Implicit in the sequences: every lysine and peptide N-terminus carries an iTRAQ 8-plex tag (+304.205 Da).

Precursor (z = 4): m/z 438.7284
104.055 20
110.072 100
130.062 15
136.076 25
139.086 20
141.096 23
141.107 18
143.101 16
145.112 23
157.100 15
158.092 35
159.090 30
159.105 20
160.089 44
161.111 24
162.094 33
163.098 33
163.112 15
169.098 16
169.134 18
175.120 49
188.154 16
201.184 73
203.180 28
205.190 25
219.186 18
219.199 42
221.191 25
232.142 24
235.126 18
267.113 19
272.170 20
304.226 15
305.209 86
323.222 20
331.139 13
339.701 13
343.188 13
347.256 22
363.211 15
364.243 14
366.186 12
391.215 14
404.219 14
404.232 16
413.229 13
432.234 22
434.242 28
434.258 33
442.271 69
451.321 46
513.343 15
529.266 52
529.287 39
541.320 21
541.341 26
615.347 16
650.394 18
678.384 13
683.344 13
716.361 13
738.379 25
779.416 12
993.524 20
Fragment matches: {"y1 +R": 175.120, "y2 +G": 232.142, "y5 +PAE": 529.266, "b1 +H": 442.271, "b2 +V": 541.341, "b3 2+ +H": 339.701, "b4 2+ +E": 404.219, "b5 +W": 993.524, "y1-NH3": 158.092, "a2": 513.343, "a3": 650.394, "M immonium": 104.055, "H immonium": 110.072, "W immonium": 159.090}
Top hit: HVHEWVMPAEGR - near certain, 99%
Modifications: only the fixed ones; Theoretical neutral mass: 1750.8880 Da; Error: -2.0 ppm; Matched intensity: 29%; Cleavages seen: 8 of 11; Precursor neutral mass: 1750.884 Da; Order not fixed by the main ion series: V6-M7, P8-E10

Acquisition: Sample organism: Felis catus. Sample conditions: time: 7 days post-infection. Digestion: trypsin. Note that the instrument was TripleTOF 5600.